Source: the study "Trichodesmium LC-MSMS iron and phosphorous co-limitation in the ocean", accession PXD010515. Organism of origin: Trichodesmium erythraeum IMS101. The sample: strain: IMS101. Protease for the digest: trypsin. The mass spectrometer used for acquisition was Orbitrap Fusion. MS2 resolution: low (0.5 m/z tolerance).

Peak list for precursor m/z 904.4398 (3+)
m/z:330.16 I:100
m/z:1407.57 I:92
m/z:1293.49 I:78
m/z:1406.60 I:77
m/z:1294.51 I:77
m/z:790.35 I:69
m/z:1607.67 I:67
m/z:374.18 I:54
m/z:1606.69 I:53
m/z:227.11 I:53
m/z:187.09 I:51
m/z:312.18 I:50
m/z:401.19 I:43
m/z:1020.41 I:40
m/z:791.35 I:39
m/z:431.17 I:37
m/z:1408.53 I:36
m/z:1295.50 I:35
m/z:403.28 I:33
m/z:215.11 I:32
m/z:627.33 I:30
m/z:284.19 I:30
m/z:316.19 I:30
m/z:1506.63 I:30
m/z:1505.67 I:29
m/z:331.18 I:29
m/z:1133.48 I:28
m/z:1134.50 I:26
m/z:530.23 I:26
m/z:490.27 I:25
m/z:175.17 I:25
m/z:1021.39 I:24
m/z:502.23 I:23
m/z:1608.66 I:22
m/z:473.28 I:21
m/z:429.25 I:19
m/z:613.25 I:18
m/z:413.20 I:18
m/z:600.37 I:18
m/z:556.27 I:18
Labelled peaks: y1 +R = 175.17; y3 +LD = 403.28; y4 +S = 490.27; y5 +H = 627.33; y6 +Y = 790.35; y8 +DD = 1020.41; y9 +L = 1133.48; y10 +C(cam) = 1293.49; y11 +I = 1406.60; y12 +V = 1505.67; y13 +T = 1606.69; b2 +IT = 215.11; b3 +D = 330.16; b4 +V = 429.25; y4-NH3 = 473.28; y13-H2O+++ = 530.23; b3-H2O = 312.18; a2 = 187.09; a4 = 401.19; y6 isotope = 791.35; y8 isotope = 1021.39; y10 isotope = 1294.51; y12 isotope = 1506.63
Suggested sequence: ITDVFGPEFVTVIC(cam)LDDYHSLDR
Confidence: 99%
Mods: carbamidomethylation on C14
Chemical formula: C122H183N29O39S
Source protein: phosphoribulokinase (Tery_3654, Q10YF7)
Position in protein: 27-49
Organism: Trichodesmium erythraeum
Residues whose order the peaks leave open: I1-T2, F5-V10, L21-D22